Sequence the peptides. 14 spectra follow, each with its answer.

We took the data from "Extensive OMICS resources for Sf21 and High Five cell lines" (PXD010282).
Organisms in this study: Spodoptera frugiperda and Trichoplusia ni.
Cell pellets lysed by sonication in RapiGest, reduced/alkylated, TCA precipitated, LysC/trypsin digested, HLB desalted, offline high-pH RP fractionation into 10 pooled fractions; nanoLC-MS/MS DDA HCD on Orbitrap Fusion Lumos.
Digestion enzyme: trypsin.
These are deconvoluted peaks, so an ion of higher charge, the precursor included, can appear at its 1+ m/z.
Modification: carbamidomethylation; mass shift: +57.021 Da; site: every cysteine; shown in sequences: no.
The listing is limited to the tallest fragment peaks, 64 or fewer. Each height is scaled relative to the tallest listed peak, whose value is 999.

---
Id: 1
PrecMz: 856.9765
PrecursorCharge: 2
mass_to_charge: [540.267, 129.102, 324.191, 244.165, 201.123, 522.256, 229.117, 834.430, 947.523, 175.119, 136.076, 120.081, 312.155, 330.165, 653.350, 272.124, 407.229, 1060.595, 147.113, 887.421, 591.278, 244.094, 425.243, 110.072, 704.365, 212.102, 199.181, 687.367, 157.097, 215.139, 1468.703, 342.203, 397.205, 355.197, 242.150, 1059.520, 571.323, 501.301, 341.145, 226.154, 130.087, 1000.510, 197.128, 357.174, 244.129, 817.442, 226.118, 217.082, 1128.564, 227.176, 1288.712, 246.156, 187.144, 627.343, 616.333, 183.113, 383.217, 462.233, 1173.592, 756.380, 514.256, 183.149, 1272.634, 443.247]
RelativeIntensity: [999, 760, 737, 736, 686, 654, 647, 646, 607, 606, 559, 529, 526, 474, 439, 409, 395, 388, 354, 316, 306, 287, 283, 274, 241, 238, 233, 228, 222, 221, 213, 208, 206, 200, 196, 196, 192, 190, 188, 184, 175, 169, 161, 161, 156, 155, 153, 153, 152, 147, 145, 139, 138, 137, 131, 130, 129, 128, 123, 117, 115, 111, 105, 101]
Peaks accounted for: 120.081 = imm F, 129.102 = y1-H2O, 130.087 = y1-NH3, 147.113 = y1, 183.113 = a2, 187.144 = int. LT-CO, 197.128 = int. LT-H2O, 199.181 = int. LL-CO, 201.123 = int. DL-CO, 215.139 = int. LT, 217.082 = int. TD, 226.154 = y2-H2O, 227.176 = int. LL, 229.117 = int. DL, 244.129 = int. DK, 244.165 = y2, 312.155 = int. LTD-H2O, 324.191 = b3, 330.165 = int. LTD, 342.203 = int. DLL, 355.197 = y3-H2O, 407.229 = b4-H2O, 425.243 = b4, 443.247 = int. LTDL, 462.233 = int. FADK, 501.301 = y4, 522.256 = b5-H2O, 540.267 = b5, 616.333 = y5, 653.350 = b6, 687.367 = y6, 834.430 = y7, 947.523 = y8, 1060.595 = y9, 1288.712 = y11
Peptide: [Gln->pyro-Glu]-QVLTDLLLFADKEPK
Confidence in the match: confident, 99%
Competing matches: none
Molecular formula: C80H129N17O24; Precursor error: -0.7 ppm

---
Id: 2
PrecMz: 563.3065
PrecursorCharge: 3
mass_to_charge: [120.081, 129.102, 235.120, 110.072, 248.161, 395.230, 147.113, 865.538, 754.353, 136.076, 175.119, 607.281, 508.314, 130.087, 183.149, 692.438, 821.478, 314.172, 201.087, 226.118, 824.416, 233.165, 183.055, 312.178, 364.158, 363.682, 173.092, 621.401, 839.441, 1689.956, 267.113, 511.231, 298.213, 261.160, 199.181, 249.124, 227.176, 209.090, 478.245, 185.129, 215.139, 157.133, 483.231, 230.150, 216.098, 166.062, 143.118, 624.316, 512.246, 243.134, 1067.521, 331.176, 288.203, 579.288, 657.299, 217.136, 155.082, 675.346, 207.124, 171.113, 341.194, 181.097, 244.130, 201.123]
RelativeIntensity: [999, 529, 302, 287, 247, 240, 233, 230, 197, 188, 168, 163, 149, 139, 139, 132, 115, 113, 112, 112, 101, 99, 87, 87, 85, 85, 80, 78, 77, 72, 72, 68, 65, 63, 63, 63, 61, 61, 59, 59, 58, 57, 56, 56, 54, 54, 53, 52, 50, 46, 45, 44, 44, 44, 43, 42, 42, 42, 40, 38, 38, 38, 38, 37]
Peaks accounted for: 110.072 = imm H, 120.081 = imm F, 129.102 = y1-H2O, 130.087 = y1-NH3, 147.113 = y1, 157.133 = int. AL-CO, 173.092 = int. EA-CO, 185.129 = int. AL, 199.181 = int. LL-CO, 201.087 = int. EA, 207.124 = int. PH-CO, 215.139 = int. IE-CO, 226.118 = b2-H2O, 227.176 = int. LL, 230.150 = y2-H2O, 233.165 = int. FI-CO, 235.120 = int. PH, 243.134 = int. IE, 244.130 = b2, 248.161 = y2, 249.124 = int. FT, 261.160 = int. FI, 298.213 = int. ALL, 314.172 = int. IEA, 395.230 = y3, 478.245 = b4, 508.314 = y4, 511.231 = int. PHEF, 579.288 = a5, 607.281 = b5, 621.401 = y5, 624.316 = int. PHEFI, 692.438 = y6, 754.353 = b6, 821.478 = y7, 1067.521 = b9
Peptide: DKPHEFIEALLFTK
Confidence in the match: confident, 99%
Competing matches: none
Molecular formula: C80H122N18O22; Precursor error: -0.3 ppm; Protein: Delta(24)-sterol reductase (LOC118280738, A0A2H1VSR8)

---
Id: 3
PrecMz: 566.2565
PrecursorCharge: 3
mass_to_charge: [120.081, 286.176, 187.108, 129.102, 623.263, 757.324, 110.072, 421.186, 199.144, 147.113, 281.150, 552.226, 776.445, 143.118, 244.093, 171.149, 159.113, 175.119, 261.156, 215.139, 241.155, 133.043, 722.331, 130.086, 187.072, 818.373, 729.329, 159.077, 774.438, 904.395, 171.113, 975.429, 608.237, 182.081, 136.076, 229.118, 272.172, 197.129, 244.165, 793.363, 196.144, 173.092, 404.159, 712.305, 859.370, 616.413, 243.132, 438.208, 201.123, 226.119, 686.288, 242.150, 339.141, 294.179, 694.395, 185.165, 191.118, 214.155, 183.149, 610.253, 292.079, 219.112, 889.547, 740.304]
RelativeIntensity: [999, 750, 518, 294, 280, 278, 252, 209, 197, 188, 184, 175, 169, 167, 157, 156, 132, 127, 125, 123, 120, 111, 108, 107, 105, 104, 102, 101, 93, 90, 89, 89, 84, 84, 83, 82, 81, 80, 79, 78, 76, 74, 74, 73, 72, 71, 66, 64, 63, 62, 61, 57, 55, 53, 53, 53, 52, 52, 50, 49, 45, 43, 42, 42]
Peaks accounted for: 110.072 = imm H, 120.081 = imm F, 129.102 = y1-H2O, 130.086 = y1-NH3, 133.043 = imm C(cam), 147.113 = y1, 191.118 = a2, 219.112 = b2, 242.150 = int. AVA, 261.156 = y2, 339.141 = int. HSN, 404.159 = y3-NH3, 421.186 = y3, 552.226 = y4, 623.263 = y5, 686.288 = b6, 722.331 = y6, 729.329 = a7, 740.304 = b7-NH3, 757.324 = b7, 793.363 = y7, 904.395 = b8, 975.429 = b9
Peptide: FAEHSNAFAVAMCNK
Confidence in the match: confident, 99%
Competing matches: none
Molecular formula: C73H109N21O22S2; Precursor error: -1.2 ppm

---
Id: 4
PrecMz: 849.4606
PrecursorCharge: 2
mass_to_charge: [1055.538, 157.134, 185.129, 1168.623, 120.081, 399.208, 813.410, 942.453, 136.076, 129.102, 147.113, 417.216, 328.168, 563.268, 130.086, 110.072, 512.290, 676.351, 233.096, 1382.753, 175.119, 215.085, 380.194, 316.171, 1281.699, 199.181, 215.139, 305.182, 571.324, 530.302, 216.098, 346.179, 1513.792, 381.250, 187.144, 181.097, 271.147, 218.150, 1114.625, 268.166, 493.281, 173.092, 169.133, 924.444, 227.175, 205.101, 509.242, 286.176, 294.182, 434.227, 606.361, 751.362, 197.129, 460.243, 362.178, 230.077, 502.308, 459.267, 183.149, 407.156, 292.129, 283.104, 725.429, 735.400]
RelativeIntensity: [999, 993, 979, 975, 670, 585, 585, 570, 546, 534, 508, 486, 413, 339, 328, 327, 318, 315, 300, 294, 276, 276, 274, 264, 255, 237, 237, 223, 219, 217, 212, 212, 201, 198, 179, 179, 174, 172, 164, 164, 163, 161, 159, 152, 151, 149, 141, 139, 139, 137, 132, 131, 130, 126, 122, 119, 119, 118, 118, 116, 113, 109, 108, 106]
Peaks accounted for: 110.072 = imm H, 129.102 = y1-H2O, 130.086 = y1-NH3, 147.113 = y1, 157.134 = a2, 185.129 = b2, 187.144 = int. TL-CO, 197.129 = int. TL-H2O, 199.181 = int. LI-CO, 205.101 = int. MT-CO, 215.085 = int. MT-H2O, 215.139 = int. TL, 218.150 = y2, 227.175 = int. LI, 233.096 = int. MT, 305.182 = y3, 316.171 = b3, 328.168 = int. IMT-H2O, 346.179 = int. IMT, 380.194 = int. IEH, 399.208 = b4-H2O, 417.216 = b4, 434.227 = y4, 459.267 = int. IMTL, 493.281 = int. IIEH, 502.308 = a5, 512.290 = b5-H2O, 530.302 = b5, 563.268 = y5, 676.351 = y6, 813.410 = y7, 924.444 = y8-H2O, 942.453 = y8, 1055.538 = y9, 1168.623 = y10, 1281.699 = y11, 1382.753 = y12, 1513.792 = y13
Peptide: AIMTLIIEHLEESAK
Confidence in the match: confident, 99%
Competing matches: none
Molecular formula: C75H128N18O24S; Precursor error: -0.2 ppm

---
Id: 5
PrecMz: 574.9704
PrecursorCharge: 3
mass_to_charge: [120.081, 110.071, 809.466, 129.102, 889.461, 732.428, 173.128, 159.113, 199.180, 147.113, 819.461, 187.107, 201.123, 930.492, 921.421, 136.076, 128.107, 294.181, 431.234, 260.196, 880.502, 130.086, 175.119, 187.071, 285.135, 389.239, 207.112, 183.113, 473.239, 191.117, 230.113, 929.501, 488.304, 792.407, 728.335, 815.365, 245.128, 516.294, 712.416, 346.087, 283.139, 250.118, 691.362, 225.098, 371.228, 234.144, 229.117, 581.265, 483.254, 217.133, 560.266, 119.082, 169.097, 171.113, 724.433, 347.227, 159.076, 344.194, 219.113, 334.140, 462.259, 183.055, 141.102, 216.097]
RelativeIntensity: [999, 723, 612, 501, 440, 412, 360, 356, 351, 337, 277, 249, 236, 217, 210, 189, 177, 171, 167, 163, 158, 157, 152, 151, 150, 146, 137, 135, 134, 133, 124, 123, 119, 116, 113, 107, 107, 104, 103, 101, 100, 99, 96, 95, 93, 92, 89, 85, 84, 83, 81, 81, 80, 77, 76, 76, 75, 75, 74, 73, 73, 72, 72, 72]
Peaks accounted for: 110.071 = imm H, 120.081 = imm F, 129.102 = y1-H2O, 130.086 = y1-NH3, 147.113 = y1, 159.113 = a2, 169.097 = b2-H2O, 187.107 = b2, 294.181 = y2, 334.140 = int. FGE, 516.294 = int. PPALH, 712.416 = y6, 809.466 = y7, 880.502 = y8
Peptide: VSFGEVSHAPPALHFK
Confidence in the match: probable, 90%
Competing matches: none
Molecular formula: C81H119N21O21; Precursor error: +0.2 ppm

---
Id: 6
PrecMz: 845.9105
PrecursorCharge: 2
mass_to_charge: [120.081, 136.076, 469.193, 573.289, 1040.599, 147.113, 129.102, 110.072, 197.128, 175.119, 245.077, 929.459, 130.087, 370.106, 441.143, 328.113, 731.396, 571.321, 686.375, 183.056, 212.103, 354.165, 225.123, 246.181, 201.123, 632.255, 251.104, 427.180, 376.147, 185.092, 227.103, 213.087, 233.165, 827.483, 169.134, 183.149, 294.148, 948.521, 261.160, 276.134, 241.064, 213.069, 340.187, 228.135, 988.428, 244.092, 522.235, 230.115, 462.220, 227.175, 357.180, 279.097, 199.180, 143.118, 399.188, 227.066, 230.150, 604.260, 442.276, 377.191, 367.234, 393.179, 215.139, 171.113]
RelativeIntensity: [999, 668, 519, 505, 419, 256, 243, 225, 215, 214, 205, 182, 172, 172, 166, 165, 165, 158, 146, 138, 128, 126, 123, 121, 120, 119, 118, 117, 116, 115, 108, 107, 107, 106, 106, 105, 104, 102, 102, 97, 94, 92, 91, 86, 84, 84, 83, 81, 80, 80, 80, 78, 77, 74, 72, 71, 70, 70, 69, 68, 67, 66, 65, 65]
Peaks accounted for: 129.102 = y1-H2O, 130.087 = y1-NH3, 136.076 = imm Y, 147.113 = y1, 225.123 = b2-NH3, 246.181 = y2, 328.113 = int. PDD, 340.187 = int. ELP, 354.165 = b3-NH3, 357.180 = int. LNE, 427.180 = int. PDDV, 469.193 = b4-NH3, 573.289 = y5, 632.255 = b5-NH3, 686.375 = y6, 929.459 = y8, 988.428 = b8-NH3
Peptide: QLEDYLNELPDDVK
Confidence in the match: probable, 90%
Competing matches: none
Molecular formula: C74H115N17O28; Precursor error: -2.0 ppm

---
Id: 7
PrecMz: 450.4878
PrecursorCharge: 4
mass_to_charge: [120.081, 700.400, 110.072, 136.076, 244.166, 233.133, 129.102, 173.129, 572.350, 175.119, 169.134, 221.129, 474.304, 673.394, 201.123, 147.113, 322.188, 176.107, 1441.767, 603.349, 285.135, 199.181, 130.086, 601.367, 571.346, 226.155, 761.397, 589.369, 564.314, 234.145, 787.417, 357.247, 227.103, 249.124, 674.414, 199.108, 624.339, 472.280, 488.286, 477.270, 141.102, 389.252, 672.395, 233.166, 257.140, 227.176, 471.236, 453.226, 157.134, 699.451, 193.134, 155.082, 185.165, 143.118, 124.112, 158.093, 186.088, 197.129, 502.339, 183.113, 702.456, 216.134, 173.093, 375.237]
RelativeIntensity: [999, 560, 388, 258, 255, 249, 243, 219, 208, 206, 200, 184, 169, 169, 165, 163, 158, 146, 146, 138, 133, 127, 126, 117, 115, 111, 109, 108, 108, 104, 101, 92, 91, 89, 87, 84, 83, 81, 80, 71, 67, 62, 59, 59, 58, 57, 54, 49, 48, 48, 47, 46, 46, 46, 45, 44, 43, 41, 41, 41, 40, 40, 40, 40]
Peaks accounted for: 110.072 = imm H, 120.081 = imm F, 129.102 = y1-H2O, 130.086 = y1-NH3, 136.076 = imm Y, 147.113 = y1, 197.129 = b2-CH4SO, 216.134 = y2-H2O, 233.133 = a2, 234.145 = y2, 471.236 = int. GLHY, 477.270 = y5, 624.339 = y6, 761.397 = y7, 1441.767 = y13
Peptide: M[Oxidation]IPPGLHYIHFSGVSK
Confidence in the match: probable, 90%
Competing matches: none
Molecular formula: C84H127N21O21S; Precursor error: -0.8 ppm

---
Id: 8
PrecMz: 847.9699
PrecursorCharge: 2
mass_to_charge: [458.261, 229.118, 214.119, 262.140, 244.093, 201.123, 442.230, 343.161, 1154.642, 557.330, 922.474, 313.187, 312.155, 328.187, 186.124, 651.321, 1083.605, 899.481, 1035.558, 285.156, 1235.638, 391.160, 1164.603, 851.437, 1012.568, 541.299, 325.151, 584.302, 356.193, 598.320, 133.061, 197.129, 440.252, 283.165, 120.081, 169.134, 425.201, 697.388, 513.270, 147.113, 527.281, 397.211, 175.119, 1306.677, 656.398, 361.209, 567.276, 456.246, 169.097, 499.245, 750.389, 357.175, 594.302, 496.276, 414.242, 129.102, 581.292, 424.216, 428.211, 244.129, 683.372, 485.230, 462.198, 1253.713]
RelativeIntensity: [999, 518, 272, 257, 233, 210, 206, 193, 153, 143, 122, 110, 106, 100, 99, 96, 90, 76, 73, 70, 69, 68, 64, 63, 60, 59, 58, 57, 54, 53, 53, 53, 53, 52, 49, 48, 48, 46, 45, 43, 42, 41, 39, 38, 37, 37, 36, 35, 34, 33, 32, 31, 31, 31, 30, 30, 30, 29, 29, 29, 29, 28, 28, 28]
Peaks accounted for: 129.102 = y1-H2O, 147.113 = y1, 169.134 = int. VP-CO, 186.124 = int. VN-CO, 197.129 = int. VP, 201.123 = a2, 214.119 = int. VN, 229.118 = b2, 244.093 = int. NE, 244.129 = y2-H2O, 262.140 = y2, 285.156 = int. NVA, 312.155 = int. PVD, 313.187 = int. VNV, 325.151 = int. EVN-H2O, 328.187 = b3, 343.161 = int. EVN, 356.193 = int. NVAA, 357.175 = int. INE, 361.209 = y3, 424.216 = b4-H2O, 425.201 = b4-NH3, 428.211 = int. AINE, 440.252 = y4-H2O, 442.230 = b4, 456.246 = int. INEV, 458.261 = y4, 541.299 = b5, 557.330 = y5, 656.398 = y6, 683.372 = b7, 899.481 = y8, 1012.568 = y9, 1083.605 = y10, 1154.642 = y11, 1253.713 = y12
Peptide: VEVNVAAINEVVPVDK
Confidence in the match: confident, 99%
Competing matches: none
Molecular formula: C75H127N19O25; Precursor error: +0.1 ppm

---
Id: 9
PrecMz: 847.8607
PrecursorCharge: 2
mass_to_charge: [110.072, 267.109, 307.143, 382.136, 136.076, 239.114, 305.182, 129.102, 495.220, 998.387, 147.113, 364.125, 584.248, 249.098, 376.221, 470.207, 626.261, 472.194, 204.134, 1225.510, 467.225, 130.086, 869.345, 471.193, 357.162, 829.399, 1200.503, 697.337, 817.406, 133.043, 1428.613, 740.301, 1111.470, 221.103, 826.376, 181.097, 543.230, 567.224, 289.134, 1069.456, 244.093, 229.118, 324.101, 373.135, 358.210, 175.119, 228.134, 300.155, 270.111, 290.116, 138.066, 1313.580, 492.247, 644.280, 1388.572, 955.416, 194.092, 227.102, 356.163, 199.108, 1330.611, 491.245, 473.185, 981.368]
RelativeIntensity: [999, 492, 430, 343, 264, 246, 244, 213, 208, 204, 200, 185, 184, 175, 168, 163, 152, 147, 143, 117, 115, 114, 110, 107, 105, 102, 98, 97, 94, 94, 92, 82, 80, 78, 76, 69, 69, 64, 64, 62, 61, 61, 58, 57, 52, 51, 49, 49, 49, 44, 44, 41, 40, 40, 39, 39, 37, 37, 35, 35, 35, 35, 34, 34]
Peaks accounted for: 110.072 = imm H, 129.102 = y1-H2O, 130.086 = y1-NH3, 133.043 = imm C(cam), 136.076 = imm Y, 147.113 = y1, 228.134 = int. LN, 229.118 = int. DI, 239.114 = a2, 244.093 = int. NE, 249.098 = b2-H2O, 267.109 = b2, 289.134 = y2-H2O, 290.116 = y2-NH3, 307.143 = y2, 324.101 = int. YC, 364.125 = b3-H2O, 373.135 = int. NEE, 382.136 = b3, 467.225 = a4, 470.207 = y3, 495.220 = b4, 567.224 = y4-NH3, 584.248 = y4, 626.261 = b5, 697.337 = y5, 740.301 = b6, 826.376 = y6, 869.345 = b7, 955.416 = y7, 981.368 = b8-NH3, 998.387 = b8, 1069.456 = y8, 1111.470 = b9, 1200.503 = y9, 1225.510 = b10, 1313.580 = y10, 1388.572 = b11, 1428.613 = y11
Peptide: HEDIMNEELNYCK
Confidence in the match: confident, 99%
Competing matches: none
Molecular formula: C70H107N19O26S2; Precursor error: -0.4 ppm

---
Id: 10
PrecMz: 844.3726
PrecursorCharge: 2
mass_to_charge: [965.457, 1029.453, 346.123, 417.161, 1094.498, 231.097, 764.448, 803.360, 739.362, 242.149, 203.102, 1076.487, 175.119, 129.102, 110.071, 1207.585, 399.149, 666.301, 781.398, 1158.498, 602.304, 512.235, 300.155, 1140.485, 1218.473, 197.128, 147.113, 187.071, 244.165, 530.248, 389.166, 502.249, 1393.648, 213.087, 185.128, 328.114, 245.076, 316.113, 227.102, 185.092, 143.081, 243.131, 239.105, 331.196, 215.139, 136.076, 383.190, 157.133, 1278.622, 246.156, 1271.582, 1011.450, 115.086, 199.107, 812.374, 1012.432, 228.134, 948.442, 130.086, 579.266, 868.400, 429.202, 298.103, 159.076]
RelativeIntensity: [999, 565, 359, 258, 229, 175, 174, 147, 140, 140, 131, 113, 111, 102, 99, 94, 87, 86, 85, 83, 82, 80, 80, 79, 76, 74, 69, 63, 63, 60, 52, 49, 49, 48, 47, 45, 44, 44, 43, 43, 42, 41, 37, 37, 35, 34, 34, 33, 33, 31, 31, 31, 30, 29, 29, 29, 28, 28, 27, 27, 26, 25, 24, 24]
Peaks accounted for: 110.071 = imm H, 157.133 = int. AL-CO, 159.076 = int. DA-CO, 175.119 = y1, 185.128 = int. AL, 187.071 = int. DA, 199.107 = int. EP-CO, 203.102 = a2, 213.087 = b2-H2O, 215.139 = int. LE-CO, 227.102 = int. EP, 231.097 = b2, 243.131 = int. LE, 245.076 = int. ED, 246.156 = y2, 298.103 = int. EDA-H2O, 300.155 = int. DAL, 316.113 = int. EDA, 328.114 = b3-H2O, 346.123 = b3, 389.166 = a4, 399.149 = b4-H2O, 417.161 = b4, 502.249 = a5, 512.235 = b5-H2O, 530.248 = b5, 579.266 = y4, 602.304 = y5-CH4SO, 666.301 = y5, 739.362 = y6-CH4SO, 803.360 = y6, 812.374 = precursor-CH4SO 2+, 868.400 = y7-CH4SO, 965.457 = y8-CH4SO, 1011.450 = y8-H2O, 1012.432 = y8-NH3, 1029.453 = y8, 1094.498 = y9-CH4SO, 1140.485 = y9-H2O, 1158.498 = y9, 1207.585 = y10-CH4SO, 1271.582 = y10, 1278.622 = y11-CH4SO, 1393.648 = y12-CH4SO
Peptide: TEDALEPEHSWM[Oxidation]AR
Confidence in the match: confident, 99%
Competing matches: none
Molecular formula: C71H106N20O26S; Precursor error: -0.1 ppm

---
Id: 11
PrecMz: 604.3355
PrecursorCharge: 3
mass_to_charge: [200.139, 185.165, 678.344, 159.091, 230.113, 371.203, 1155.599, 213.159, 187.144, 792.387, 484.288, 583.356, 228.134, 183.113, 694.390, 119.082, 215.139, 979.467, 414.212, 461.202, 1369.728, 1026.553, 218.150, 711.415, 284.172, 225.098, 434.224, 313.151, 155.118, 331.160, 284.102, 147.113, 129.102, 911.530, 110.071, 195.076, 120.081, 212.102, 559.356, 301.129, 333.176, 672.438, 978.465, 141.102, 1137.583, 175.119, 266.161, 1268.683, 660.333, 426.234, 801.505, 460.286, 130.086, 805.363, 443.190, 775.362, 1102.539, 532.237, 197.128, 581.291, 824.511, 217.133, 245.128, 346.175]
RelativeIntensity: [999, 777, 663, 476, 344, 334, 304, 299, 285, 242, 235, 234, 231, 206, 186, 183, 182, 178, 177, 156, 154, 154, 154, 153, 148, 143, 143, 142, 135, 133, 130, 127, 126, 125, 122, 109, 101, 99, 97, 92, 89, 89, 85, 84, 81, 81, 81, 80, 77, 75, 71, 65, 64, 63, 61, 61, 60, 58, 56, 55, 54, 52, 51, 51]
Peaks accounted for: 110.071 = imm H, 129.102 = y1-H2O, 130.086 = y1-NH3, 147.113 = y1, 185.165 = a2, 213.159 = b2, 266.161 = y2-H2O, 284.172 = y2, 313.151 = int. TQT-H2O, 331.160 = int. TQT, 371.203 = y3, 484.288 = y4, 583.356 = y5, 694.390 = y6-NH3, 711.415 = y6, 911.530 = y8, 1026.553 = y9, 1137.583 = y10-H2O, 1155.599 = y10, 1268.683 = y11, 1369.728 = y12
Peptide: VLTQTIEDSLQVISHK
Confidence in the match: confident, 99%
Competing matches: none
Molecular formula: C79H135N21O27; Precursor error: +0.6 ppm

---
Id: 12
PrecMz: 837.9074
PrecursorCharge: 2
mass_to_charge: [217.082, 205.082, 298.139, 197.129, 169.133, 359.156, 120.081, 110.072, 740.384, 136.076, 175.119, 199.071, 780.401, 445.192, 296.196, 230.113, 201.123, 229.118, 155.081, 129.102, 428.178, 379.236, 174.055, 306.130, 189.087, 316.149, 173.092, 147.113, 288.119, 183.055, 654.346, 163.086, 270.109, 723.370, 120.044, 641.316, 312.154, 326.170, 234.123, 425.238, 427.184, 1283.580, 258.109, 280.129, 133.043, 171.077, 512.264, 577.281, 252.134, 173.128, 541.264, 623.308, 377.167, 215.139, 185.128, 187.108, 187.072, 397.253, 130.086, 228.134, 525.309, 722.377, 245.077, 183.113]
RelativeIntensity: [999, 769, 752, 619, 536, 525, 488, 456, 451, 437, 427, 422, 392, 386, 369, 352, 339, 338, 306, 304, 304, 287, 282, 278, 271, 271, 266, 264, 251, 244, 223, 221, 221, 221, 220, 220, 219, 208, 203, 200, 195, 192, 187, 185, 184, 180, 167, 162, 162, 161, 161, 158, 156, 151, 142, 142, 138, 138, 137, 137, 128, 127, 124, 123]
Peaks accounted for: 187.072 = y2-H2O, 189.087 = a2, 199.071 = b2-H2O, 205.082 = y2, 217.082 = b2, 288.119 = y3-H2O, 296.196 = int. PVV, 298.139 = b3-H2O, 306.130 = y3, 316.149 = b3, 326.170 = int. VEP, 359.156 = y4-H2O, 377.167 = y4, 425.238 = int. VEPV, 427.184 = b4-H2O, 445.192 = b4, 577.281 = y6, 623.308 = b6-H2O, 641.316 = b6, 654.346 = int. PVVTQE, 722.377 = b7-H2O, 740.384 = b7
Peptide: ESVEPVVTQESIATDA
Confidence in the match: confident, 99%
Competing matches: none
Molecular formula: C70H115N17O30; Precursor error: +0.4 ppm; Protein: Protein CASC3 (LOC118277188, A0A9R0DSL3)

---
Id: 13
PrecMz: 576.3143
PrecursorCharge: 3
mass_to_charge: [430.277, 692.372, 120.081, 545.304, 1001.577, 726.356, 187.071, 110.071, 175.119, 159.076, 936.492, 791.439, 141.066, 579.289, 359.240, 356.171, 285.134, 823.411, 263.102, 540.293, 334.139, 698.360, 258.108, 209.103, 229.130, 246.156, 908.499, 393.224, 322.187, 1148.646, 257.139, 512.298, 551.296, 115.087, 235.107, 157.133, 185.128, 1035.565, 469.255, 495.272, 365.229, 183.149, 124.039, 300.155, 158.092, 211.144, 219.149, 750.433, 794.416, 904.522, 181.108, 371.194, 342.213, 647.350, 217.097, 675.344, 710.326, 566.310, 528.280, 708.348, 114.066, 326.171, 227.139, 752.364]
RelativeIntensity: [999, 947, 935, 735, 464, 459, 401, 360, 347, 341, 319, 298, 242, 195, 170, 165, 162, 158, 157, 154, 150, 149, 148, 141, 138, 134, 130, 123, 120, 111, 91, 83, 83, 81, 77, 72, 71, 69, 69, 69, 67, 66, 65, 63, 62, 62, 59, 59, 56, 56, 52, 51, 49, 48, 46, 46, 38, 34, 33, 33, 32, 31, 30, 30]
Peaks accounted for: 110.071 = imm H, 120.081 = imm F, 157.133 = int. AL-CO, 158.092 = y1-NH3, 159.076 = a2, 175.119 = y1, 181.108 = int. AH-CO, 183.149 = int. PL-CO, 185.128 = int. AL, 187.071 = b2, 209.103 = int. AH, 211.144 = int. PL, 229.130 = y2-NH3, 235.107 = int. FD-CO, 246.156 = y2, 257.139 = int. HF-CO, 258.108 = b3, 263.102 = int. FD, 285.134 = int. HF, 300.155 = int. DAL, 322.187 = int. LAH, 334.139 = int. FDA, 342.213 = y3-NH3, 356.171 = int. AHF, 359.240 = y3, 371.194 = b4, 393.224 = int. ALAH, 430.277 = y4, 469.255 = int. LAHF, 495.272 = int. HFPL, 528.280 = y5-NH3, 545.304 = y5, 551.296 = a6, 566.310 = y10-NH3 2+, 579.289 = b6, 675.344 = y6-NH3, 692.372 = y6, 698.360 = a7, 708.348 = b7-H2O, 726.356 = b7, 791.439 = y7, 823.411 = b8, 904.522 = y8, 908.499 = a9, 936.492 = b9, 1001.577 = y9, 1035.565 = b10, 1148.646 = y10
Peptide: GEALAHFPLVFDALAR
Confidence in the match: confident, 99%
Competing matches: none
Molecular formula: C81H123N21O21; Precursor error: +0.5 ppm

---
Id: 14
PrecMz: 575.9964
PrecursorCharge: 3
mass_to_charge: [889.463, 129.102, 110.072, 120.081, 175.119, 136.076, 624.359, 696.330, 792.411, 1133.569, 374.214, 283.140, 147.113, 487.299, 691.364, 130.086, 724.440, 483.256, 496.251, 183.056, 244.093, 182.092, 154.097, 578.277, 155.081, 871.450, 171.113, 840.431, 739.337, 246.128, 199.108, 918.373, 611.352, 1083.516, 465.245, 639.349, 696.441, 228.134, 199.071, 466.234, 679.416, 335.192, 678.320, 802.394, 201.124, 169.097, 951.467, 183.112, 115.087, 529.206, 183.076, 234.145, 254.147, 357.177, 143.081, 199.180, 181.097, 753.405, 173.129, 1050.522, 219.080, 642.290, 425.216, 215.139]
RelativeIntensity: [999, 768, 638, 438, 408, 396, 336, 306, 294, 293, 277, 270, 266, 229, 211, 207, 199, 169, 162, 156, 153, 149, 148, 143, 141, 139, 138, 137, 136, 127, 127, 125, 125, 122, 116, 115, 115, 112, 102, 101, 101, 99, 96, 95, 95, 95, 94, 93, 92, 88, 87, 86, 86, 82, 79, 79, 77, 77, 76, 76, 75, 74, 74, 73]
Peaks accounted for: 129.102 = y1-H2O, 130.086 = y1-NH3, 147.113 = y1, 234.145 = y2, 254.147 = b5-NH3 2+, 283.140 = int. PAN, 335.192 = y3, 357.177 = int. LNE, 483.256 = int. PANSL, 578.277 = y5, 611.352 = b6, 691.364 = y6, 696.441 = a7, 724.440 = b7, 792.411 = y7, 871.450 = y8-H2O, 889.463 = y8
Peptide: IKPANSLIPTLNETSK
Confidence in the match: confident, 99%
Competing matches: none
Molecular formula: C76H132N20O25; Precursor error: +0.1 ppm